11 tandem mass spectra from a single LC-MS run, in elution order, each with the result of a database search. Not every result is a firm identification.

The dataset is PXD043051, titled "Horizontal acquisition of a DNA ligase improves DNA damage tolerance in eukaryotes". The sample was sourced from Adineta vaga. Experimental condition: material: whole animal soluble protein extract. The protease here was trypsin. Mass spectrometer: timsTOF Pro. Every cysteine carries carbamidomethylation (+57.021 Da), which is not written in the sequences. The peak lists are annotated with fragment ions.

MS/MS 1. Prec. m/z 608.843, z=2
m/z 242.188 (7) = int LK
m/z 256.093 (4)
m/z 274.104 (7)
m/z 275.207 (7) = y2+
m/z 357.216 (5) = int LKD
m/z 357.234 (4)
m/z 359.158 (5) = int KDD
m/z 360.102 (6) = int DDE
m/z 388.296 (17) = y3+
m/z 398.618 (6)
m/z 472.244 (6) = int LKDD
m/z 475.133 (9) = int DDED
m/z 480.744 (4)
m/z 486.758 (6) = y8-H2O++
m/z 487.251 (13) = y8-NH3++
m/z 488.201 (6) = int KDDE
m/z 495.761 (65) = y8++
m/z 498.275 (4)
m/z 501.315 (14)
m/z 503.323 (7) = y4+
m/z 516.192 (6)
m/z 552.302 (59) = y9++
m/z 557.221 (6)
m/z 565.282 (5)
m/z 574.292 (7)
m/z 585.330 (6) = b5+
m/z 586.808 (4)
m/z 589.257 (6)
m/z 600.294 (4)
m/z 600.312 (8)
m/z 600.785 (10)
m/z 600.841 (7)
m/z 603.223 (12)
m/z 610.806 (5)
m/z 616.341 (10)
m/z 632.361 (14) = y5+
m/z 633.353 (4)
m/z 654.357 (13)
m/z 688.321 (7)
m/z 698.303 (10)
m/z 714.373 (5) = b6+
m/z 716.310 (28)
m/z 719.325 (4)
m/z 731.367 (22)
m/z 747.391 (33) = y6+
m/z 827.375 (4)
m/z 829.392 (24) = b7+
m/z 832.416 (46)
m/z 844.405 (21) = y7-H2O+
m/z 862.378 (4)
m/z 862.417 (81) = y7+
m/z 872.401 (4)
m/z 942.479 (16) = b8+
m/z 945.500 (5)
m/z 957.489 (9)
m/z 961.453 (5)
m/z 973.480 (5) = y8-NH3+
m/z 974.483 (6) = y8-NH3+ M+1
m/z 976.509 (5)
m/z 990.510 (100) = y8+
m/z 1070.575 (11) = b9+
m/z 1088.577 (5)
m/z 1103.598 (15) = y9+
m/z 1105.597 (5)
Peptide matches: {"ILKDDEDLKK": "low, 50%", "ILKDDEDIKK": "low, 50%"}
The I/L forms fit the peaks equally well.

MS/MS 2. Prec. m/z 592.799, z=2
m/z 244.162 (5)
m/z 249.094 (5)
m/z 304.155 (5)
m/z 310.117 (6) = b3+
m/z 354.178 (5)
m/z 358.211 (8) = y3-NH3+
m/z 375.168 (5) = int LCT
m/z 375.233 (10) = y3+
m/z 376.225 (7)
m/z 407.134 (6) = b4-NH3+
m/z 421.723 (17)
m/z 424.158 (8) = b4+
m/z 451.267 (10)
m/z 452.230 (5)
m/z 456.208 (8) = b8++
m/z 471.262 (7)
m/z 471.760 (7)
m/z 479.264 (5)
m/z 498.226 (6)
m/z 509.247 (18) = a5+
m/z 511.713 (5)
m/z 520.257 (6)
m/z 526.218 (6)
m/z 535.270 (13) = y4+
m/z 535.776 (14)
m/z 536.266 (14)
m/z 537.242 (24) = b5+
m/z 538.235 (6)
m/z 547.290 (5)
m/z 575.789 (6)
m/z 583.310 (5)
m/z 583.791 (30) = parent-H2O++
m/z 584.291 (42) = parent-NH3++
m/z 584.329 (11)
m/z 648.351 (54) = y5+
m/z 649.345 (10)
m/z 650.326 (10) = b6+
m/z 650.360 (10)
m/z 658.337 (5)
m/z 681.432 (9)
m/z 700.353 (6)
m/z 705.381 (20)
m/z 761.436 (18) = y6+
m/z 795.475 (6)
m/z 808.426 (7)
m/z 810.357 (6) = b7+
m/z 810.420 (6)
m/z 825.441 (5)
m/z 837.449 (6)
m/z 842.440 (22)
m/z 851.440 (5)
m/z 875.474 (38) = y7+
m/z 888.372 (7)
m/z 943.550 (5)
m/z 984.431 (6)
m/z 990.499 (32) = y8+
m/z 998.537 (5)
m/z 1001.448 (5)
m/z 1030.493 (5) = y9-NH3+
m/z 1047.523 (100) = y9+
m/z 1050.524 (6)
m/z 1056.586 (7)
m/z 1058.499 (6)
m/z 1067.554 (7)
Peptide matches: {"HGDNILCTVR": "high, 99%"}
Share of listed intensity explained: 57%; Backbone bonds with an ion: 8 of 9

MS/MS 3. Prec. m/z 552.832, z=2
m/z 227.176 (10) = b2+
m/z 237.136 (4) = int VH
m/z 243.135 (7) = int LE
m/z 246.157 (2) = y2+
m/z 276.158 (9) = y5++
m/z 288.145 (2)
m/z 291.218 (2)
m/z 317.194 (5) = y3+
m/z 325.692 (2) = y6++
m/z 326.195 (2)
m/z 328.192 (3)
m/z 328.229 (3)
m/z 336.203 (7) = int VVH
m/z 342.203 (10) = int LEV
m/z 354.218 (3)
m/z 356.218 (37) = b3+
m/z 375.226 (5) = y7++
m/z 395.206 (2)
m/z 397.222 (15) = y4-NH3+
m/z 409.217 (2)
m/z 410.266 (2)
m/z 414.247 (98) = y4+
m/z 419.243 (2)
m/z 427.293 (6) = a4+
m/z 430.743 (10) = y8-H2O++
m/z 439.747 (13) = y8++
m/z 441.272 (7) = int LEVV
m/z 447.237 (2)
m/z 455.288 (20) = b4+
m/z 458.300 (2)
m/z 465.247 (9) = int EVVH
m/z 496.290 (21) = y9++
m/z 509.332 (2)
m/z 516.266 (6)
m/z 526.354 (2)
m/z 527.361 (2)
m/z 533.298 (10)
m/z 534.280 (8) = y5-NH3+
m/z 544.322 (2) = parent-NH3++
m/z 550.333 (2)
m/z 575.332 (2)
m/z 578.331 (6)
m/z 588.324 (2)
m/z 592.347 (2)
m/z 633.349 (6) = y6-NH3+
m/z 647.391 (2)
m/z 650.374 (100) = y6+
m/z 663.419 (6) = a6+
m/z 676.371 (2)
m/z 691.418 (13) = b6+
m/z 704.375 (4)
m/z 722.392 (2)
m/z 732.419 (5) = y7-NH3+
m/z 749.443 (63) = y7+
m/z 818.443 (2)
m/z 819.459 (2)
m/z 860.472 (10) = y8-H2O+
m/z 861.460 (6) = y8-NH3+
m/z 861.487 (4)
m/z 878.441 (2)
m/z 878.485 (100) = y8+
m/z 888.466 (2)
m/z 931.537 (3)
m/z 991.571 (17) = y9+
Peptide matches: {"LLEVVHPAAR": "high, 99%"}
Share of listed intensity explained: 88%; Backbone bonds with an ion: 8 of 9

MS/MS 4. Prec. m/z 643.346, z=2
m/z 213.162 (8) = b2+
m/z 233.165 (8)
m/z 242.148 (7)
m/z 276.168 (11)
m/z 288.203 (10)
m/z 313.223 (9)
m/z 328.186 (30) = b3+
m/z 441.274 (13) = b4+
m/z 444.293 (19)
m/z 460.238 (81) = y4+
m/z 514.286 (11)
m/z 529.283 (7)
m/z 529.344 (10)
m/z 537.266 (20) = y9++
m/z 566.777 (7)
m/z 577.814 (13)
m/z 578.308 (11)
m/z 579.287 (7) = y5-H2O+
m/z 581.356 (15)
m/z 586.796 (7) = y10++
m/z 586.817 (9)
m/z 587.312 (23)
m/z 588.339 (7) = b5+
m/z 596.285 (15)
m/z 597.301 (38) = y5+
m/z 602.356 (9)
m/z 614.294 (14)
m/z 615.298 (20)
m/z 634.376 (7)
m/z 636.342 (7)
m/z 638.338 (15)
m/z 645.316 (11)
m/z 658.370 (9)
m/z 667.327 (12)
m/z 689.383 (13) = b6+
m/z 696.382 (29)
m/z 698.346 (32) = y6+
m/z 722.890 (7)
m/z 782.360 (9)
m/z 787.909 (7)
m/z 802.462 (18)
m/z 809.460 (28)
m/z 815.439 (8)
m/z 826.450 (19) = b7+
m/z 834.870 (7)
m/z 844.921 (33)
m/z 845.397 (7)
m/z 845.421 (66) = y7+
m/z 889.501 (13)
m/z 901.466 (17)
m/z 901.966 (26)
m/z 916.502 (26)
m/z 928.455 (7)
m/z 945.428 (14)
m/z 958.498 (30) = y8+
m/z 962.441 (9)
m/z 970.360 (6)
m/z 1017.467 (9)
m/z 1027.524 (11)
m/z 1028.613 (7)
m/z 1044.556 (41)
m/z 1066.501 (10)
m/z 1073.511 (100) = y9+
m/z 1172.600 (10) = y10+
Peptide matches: {"LVDLFTHPESK": "high, 99%"}
Share of listed intensity explained: 43%; Backbone bonds with an ion: 7 of 10

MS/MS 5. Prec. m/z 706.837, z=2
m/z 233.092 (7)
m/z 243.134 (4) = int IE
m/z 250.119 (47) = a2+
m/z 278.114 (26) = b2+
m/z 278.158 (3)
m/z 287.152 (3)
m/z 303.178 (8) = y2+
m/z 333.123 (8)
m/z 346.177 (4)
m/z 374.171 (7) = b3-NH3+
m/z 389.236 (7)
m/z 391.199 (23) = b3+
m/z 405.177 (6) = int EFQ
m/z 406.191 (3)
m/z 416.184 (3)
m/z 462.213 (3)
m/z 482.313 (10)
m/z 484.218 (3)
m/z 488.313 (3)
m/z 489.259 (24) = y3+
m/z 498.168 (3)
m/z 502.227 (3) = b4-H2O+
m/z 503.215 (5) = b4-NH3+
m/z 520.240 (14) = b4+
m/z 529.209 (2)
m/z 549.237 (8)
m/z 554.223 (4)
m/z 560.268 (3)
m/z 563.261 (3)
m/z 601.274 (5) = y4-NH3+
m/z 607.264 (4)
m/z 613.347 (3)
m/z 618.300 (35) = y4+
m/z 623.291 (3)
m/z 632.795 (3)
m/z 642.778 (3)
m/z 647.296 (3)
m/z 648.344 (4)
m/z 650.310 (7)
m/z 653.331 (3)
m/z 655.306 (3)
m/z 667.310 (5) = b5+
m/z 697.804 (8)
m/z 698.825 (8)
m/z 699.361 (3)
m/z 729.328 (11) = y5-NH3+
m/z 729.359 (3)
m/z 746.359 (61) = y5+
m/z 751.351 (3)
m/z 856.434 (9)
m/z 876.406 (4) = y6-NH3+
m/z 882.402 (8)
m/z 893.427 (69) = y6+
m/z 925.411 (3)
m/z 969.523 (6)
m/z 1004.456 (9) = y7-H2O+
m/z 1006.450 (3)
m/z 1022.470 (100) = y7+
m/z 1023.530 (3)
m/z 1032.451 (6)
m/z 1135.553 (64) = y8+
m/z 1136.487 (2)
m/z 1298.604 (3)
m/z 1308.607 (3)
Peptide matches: {"NYIEFQEWQR": "high, 99%"}
Share of listed intensity explained: 74%; Backbone bonds with an ion: 7 of 9

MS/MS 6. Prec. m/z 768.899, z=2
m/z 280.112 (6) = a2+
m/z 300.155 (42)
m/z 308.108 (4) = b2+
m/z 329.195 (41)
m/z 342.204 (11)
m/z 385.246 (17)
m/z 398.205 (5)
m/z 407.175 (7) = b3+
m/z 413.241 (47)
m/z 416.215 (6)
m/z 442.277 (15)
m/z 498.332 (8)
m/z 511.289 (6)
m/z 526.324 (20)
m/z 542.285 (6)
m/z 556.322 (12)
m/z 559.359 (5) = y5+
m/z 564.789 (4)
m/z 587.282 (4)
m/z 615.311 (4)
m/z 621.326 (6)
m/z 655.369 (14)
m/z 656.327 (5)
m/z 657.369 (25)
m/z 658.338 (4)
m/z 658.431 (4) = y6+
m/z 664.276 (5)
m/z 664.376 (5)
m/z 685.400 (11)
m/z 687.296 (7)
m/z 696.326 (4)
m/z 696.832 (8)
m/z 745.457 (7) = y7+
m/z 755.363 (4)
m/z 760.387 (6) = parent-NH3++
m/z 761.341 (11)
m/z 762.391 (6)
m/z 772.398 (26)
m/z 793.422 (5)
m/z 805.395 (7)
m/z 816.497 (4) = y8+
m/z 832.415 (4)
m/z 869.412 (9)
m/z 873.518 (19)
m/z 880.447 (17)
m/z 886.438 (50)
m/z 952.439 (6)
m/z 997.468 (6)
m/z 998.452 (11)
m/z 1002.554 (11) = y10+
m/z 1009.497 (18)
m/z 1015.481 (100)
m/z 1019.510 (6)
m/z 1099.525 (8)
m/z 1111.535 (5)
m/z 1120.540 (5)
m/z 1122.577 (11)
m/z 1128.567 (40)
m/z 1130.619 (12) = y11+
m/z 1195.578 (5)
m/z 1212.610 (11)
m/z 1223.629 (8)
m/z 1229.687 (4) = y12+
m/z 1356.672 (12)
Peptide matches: {"CFVQADASVIITGR": "fairly high, 90%"}
Share of listed intensity explained: 9%; Backbone bonds with an ion: 7 of 13
Likely co-fragmented peptide: SNITLESEINVYR [z=2] - b4+ 416.215, b6+ 658.338, y5+ 664.376, y6+ 793.422, y8+ 1009.497, y9+ 1122.577, y10+ 1223.629

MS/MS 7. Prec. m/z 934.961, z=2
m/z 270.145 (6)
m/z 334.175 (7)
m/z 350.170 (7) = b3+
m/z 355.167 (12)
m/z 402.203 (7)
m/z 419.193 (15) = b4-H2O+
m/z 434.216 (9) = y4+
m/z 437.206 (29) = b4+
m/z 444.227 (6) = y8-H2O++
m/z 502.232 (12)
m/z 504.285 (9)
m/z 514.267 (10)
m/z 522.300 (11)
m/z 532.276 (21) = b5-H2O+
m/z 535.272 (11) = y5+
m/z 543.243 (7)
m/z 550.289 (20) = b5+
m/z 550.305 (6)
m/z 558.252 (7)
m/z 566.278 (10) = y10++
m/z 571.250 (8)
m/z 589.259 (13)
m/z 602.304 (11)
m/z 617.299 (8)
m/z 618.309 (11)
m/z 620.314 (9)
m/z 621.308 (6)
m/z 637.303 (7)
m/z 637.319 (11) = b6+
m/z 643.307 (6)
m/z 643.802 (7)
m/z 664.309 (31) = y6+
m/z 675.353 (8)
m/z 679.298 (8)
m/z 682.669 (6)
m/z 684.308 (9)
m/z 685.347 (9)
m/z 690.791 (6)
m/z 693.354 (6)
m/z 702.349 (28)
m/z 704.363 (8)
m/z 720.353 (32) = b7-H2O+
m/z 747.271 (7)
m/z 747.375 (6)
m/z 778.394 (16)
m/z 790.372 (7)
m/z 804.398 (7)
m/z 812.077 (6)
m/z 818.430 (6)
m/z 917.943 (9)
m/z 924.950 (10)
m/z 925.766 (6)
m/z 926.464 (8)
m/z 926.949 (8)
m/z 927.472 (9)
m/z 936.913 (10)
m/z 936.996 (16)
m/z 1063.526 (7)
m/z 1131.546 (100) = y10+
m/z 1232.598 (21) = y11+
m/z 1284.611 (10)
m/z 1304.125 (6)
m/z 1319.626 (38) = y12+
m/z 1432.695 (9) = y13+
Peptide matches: {"VSYSISTPEQIETGMAR": "high, 99%"}
Share of listed intensity explained: 47%; Backbone bonds with an ion: 8 of 16

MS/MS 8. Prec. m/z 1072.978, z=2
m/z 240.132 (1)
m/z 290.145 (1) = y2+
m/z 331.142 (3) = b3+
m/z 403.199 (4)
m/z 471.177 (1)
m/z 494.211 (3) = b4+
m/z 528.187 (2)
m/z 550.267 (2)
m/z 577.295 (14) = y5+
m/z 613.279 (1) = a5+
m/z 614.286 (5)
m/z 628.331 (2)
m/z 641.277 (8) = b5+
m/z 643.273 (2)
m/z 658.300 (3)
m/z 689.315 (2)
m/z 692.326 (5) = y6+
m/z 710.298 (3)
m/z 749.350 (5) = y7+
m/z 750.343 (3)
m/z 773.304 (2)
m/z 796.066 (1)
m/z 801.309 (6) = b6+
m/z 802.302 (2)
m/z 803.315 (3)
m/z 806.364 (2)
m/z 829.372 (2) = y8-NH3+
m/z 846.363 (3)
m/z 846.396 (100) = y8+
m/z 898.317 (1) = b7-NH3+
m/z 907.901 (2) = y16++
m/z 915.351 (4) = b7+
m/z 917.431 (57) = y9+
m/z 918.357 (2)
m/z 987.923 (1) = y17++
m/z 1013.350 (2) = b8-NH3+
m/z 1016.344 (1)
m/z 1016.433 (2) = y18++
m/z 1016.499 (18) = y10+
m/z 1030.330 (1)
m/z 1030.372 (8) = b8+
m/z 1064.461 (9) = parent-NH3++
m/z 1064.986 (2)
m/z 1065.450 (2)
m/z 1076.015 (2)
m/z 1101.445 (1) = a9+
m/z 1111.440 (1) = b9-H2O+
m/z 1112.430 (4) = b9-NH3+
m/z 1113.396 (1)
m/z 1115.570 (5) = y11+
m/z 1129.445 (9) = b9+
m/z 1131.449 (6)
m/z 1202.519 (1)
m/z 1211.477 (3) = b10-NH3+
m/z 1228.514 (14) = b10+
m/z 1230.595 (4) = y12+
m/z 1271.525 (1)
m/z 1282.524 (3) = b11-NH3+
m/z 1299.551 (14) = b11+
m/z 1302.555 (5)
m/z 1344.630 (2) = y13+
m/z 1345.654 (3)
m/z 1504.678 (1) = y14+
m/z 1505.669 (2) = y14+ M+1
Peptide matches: {"LGCYFCNDVVAPGDSSIDR": "high, 99%"}
Share of listed intensity explained: 82%; Backbone bonds with an ion: 15 of 18

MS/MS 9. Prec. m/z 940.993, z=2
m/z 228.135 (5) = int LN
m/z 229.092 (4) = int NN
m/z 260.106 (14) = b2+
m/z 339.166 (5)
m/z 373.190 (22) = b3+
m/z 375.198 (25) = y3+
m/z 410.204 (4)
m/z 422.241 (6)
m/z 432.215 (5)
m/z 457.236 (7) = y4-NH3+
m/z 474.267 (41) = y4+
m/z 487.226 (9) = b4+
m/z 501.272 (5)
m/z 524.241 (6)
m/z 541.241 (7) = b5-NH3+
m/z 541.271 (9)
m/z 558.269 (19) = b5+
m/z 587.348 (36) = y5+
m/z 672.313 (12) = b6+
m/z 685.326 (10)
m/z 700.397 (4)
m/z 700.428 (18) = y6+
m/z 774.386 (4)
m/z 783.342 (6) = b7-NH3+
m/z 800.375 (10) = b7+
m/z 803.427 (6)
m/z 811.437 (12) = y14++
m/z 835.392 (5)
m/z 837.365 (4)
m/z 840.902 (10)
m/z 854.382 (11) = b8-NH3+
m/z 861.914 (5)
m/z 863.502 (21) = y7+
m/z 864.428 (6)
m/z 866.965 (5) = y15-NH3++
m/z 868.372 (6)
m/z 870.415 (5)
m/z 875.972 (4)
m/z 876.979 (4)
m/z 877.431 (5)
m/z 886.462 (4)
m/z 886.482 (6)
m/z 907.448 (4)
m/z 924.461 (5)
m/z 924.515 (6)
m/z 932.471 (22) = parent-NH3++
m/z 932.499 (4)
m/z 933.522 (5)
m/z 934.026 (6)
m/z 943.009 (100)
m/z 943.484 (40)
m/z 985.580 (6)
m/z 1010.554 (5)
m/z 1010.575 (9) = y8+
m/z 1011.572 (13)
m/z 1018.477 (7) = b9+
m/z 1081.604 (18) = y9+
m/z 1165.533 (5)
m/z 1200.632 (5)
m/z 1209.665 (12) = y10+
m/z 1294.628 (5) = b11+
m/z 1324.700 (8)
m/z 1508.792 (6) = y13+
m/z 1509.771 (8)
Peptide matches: {"MQLNANQAFYLLVNNK": "high, 99%"}
Share of listed intensity explained: 51%; Backbone bonds with an ion: 12 of 15

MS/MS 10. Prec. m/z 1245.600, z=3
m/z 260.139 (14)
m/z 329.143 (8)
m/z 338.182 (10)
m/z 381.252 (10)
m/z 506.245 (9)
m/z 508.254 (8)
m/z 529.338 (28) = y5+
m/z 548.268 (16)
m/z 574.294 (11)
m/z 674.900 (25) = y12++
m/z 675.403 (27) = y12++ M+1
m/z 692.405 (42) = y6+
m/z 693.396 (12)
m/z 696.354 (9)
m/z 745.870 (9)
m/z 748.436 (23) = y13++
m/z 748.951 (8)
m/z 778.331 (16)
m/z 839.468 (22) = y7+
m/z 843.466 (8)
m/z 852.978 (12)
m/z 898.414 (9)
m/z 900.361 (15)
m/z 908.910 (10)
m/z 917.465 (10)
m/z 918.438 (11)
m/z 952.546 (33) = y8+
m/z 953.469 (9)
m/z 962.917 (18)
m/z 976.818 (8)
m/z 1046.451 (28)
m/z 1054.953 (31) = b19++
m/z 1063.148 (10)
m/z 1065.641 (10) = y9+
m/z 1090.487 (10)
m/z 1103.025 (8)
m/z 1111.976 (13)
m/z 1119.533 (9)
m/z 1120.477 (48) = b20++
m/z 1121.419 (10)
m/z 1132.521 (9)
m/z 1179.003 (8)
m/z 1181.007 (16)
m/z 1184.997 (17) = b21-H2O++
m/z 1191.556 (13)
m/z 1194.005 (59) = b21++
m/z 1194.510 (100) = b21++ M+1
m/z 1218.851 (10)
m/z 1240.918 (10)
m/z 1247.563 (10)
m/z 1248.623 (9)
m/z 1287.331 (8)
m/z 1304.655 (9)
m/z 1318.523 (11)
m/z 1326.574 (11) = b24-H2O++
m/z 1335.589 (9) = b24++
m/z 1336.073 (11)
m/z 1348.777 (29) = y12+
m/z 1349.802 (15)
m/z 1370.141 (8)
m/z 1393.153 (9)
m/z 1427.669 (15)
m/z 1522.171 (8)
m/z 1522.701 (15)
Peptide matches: {"GGLLGEDYGGHSFWDTETWMFPSVLIFYPTLAK": "fairly high, 90%"}
Share of listed intensity explained: 49%; Backbone bonds with an ion: 8 of 32

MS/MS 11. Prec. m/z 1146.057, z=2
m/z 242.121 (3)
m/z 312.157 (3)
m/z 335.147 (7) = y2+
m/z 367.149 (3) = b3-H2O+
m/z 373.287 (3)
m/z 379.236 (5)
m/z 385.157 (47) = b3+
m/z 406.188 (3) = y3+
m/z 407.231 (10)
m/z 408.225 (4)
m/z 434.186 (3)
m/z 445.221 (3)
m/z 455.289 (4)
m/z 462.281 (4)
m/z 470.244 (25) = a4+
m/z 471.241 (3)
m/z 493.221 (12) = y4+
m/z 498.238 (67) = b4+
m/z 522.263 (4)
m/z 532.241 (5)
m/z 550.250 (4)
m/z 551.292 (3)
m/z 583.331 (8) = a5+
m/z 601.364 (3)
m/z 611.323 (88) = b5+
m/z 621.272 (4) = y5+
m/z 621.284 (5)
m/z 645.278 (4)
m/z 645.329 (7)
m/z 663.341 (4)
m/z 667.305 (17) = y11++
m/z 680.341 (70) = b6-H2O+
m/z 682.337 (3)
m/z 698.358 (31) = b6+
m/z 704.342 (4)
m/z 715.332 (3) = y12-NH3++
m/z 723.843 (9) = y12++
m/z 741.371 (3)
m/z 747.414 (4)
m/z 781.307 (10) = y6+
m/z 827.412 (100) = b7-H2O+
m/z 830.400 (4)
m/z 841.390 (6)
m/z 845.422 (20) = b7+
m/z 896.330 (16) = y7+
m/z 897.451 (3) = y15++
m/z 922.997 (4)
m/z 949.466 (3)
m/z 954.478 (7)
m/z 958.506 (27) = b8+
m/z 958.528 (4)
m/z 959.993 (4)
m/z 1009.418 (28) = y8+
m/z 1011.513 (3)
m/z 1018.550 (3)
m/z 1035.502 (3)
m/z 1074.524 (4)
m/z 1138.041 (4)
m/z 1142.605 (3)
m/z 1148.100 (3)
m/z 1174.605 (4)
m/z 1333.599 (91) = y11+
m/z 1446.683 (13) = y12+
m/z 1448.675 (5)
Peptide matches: {"(-17.03)-QLCIISFLPNILDCQSACR": "high, 99%"}
Share of listed intensity explained: 81%; Backbone bonds with an ion: 13 of 18